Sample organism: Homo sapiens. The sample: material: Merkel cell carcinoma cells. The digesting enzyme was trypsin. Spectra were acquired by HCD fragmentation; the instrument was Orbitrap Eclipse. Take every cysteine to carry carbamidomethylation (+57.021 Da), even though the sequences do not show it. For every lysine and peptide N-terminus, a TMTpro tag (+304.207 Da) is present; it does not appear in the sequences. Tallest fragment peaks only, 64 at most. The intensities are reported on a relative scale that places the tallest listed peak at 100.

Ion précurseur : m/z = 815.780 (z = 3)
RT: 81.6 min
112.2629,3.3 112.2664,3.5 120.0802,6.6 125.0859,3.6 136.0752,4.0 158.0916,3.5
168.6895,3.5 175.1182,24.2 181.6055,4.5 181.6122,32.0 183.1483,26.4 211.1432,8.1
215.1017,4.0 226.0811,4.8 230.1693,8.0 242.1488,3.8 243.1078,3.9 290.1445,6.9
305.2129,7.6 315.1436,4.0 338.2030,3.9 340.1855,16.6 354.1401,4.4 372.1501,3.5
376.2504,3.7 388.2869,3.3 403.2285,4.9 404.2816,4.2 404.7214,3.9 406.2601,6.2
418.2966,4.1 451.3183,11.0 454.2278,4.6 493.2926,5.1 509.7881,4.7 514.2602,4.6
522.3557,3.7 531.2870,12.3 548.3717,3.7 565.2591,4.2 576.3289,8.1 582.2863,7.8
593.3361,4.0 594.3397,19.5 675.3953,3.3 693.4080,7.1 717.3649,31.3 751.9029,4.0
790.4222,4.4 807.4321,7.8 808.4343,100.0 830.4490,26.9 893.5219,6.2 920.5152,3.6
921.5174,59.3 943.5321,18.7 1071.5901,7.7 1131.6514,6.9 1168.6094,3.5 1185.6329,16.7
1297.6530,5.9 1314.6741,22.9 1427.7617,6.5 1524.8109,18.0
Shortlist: {"TSTVDLPIENQLLWQIDR": "firm, 99%"}
Chemical formula: C103[13C]7H178N26[15N]2O34
Share of listed intensity explained: 79%
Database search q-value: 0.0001
Protein's organism: Homo sapiens
Residues whose order the peaks leave open: none
Matched peaks:
| m/z | ion |
|---|---|
| 175.1182 | y1 |
| 290.1445 | y2 |
| 403.2285 | y3 |
| 531.2870 | y4 |
| 717.3649 | y5 |
| 830.4490 | y6 |
| 943.5321 | y7 |
| 1071.5901 | y8 |
| 1185.6329 | y9 |
| 1314.6741 | y10 |
| 1427.7617 | y11 |
| 1524.8109 | y12 |
| 406.2601 | b1 |
| 493.2926 | b2 |
| 594.3397 | b3 |
| 693.4080 | b4 |
| 808.4343 | b5 |
| 921.5174 | b6 |
| 1131.6514 | b8 |
| 158.0916 | y1-NH3 |
| 514.2602 | y4-NH3 |
| 1168.6094 | y9-NH3 |
| 1297.6530 | y10-NH3 |
| 576.3289 | b3-H2O |
| 675.3953 | b4-H2O |
| 790.4222 | b5-H2O |
| 893.5219 | a6 |
| 183.1483 | int LP-CO |
| 211.1432 | int LP |
| 215.1017 | int VD |
| 242.1488 | int QL |
| 243.1078 | int NQ |
| 315.1436 | int WQ |
| 340.1855 | int PIE |
| 354.1401 | int ENQ-H2O |
| 372.1501 | int ENQ |
| 454.2278 | int PIEN |
| 582.2863 | int PIENQ |
| 305.2129 | tag ion |